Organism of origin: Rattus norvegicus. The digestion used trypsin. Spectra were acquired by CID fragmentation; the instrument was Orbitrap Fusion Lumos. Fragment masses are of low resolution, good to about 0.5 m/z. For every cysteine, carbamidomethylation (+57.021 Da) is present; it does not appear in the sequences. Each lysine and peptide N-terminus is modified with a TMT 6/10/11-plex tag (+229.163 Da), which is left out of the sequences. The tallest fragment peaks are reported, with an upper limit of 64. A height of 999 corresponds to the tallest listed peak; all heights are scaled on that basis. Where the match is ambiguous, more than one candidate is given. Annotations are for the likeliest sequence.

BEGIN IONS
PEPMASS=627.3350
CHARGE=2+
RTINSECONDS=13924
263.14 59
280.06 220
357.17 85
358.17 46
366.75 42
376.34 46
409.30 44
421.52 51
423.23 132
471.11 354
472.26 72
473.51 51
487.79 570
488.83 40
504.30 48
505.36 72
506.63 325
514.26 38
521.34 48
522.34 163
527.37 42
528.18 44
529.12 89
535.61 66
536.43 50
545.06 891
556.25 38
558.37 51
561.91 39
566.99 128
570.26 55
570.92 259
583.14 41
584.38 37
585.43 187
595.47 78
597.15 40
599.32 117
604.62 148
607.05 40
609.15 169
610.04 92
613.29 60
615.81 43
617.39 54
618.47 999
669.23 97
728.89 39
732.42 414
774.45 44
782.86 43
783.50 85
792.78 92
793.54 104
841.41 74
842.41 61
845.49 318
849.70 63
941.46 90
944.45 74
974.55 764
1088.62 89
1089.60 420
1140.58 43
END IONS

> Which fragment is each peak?
280.06 = y2+ +NF, 409.30 = y3+ +E, 522.34 = y4+ +L, 669.23 = y5+ +M(+15.99), 472.26 = b2+ +EL, 585.43 = b3+ +L, 732.42 = b4+ +M(+15.99), 845.49 = b5+ +L, 974.55 = b6+ +E, 1088.62 = b7+ +N, 263.14 = y2-NH3+, 504.30 = y4-H2O+, 618.47 = precursor-H2O++

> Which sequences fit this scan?
ELLM(+15.99)LENF
ID confidence: 99%
Not ruled out: none